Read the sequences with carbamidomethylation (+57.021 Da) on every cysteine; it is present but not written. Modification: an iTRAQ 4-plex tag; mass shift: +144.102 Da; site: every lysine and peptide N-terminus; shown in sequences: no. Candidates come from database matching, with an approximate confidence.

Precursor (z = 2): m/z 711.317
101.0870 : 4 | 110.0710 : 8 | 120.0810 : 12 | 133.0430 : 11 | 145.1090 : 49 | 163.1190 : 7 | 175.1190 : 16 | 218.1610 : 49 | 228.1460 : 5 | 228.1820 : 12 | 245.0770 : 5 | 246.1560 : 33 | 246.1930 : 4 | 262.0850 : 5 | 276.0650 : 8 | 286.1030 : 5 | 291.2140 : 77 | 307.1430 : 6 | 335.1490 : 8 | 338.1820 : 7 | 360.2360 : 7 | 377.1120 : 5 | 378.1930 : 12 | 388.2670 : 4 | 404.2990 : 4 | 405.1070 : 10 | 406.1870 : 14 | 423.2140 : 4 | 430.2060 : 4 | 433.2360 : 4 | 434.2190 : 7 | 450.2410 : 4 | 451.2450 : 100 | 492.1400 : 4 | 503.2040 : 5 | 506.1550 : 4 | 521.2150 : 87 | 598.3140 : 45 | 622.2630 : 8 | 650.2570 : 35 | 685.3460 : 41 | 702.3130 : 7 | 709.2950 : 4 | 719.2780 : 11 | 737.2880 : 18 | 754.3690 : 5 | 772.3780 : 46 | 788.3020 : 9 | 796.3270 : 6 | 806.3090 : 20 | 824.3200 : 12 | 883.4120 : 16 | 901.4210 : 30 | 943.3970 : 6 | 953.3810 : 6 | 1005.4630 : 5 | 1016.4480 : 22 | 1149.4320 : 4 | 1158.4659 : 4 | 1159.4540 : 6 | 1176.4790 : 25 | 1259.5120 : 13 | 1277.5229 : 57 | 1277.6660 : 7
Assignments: 120.08 is F immonium, 133.04 is C(cam) immonium, 145.11 is cleaved tag, 218.16 is a1, 245.08 is int(DE), 246.16 is b1, 276.07 is int(CD), 291.21 is y1, 378.19 is a2, 405.11 is int(CDE), 406.19 is b2, 433.24 is y2-H2O, 434.22 is y2-NH3, 451.25 is y2, 492.14 is int(CDES), 503.20 is b3-H2O, 521.22 is b3, 598.31 is y3, 622.26 is a4, 650.26 is b4, 685.35 is y4, 702.31 is p-H2O 2+, 709.30 is a5, 719.28 is b5-H2O, 737.29 is b5, 754.37 is y5-H2O, 772.38 is y5, 796.33 is a6, 806.31 is b6-H2O, 824.32 is b6, 883.41 is y6-H2O, 901.42 is y6, 953.38 is b7-H2O, 1016.45 is y7, 1158.47 is y8-H2O, 1159.45 is y8-NH3, 1176.48 is y8
ID: TCDESSFCK
Reliability: 0.99
Runners-up: none close
PTMs: only the fixed ones; Chemical formula: C52[13C]6H92N14[15N]2O21S2; Theoretical neutral mass: 1420.6206 Da; Protein match: Neutral alpha-glucosidase AB (Ganab, Q8BHN3); Position in protein: 40-48; Species: Mus musculus

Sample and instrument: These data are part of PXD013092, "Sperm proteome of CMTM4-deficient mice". The analysed material came from Mus musculus. Sample details: material: sperm; itraq mix: Cmtm4 knockout and wild type. The proteins underwent trypsin digestion. These spectra were measured on Q Exactive.